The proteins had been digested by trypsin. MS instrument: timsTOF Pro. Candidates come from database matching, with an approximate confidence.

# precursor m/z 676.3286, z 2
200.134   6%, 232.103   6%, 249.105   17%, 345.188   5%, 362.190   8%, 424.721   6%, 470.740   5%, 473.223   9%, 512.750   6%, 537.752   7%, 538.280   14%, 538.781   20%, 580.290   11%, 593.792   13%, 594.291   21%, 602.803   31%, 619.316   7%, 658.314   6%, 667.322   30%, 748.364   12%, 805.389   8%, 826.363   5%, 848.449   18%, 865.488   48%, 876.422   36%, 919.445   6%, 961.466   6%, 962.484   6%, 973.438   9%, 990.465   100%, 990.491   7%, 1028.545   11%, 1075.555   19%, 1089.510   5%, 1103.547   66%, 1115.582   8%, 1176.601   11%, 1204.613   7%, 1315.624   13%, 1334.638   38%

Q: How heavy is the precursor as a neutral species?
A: That works out to 1350.643 Da: (m/z − 1.00728) × 2.

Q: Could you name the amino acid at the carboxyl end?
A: Glutamate (E)

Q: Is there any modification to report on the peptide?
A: None.

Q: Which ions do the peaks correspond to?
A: 249.105 y2 | 362.190 y3 | 593.792 b11-18^2 | 594.291 b11-17^2 | 602.803 b11^2 | 619.316 b5 | 667.322 precursor-18^2 | 748.364 b6 | 805.389 b7 | 876.422 b8 | 973.438 b9-17 | 990.465 b9 | 1075.555 a10 | 1103.547 b10 | 1176.601 a11 | 1204.613 b11

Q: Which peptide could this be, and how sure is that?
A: YGLREEGANLTE
Confidence: 99%